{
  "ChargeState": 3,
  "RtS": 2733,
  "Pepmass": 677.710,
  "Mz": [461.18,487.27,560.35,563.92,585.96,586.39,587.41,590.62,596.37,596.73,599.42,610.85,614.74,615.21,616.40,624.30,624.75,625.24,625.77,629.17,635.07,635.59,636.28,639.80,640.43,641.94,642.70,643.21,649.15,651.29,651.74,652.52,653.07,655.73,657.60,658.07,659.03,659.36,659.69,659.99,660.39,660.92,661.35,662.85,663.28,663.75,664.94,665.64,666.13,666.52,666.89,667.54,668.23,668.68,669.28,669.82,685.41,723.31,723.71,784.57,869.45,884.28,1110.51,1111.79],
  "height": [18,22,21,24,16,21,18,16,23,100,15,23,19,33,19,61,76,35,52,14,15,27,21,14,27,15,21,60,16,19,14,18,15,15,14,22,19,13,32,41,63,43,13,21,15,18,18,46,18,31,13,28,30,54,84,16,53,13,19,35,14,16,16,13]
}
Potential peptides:
1) EDQRILQAGVHVVVGTPGR, 0.90
Mods: none
Calculated mass: 2030.1021 Da
Intensity explained: 20%
Bonds covered: 6 of 18
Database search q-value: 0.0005
Observed mass: 2030.108 Da
Marked peaks:
596.73	y17^3+
624.75	b11^2+
685.41	y7
784.57	y8
487.27	y5
586.39	y6
723.71	b13^2+
461.18	y9^2+
1110.51	b10

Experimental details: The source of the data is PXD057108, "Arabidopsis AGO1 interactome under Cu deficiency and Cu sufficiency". The sample comes from Arabidopsis thaliana. The digest was prepared with trypsin. Mass spectrometer Orbitrap Fusion, fragmentation CID. Expect fragment mass errors of up to 0.5 m/z.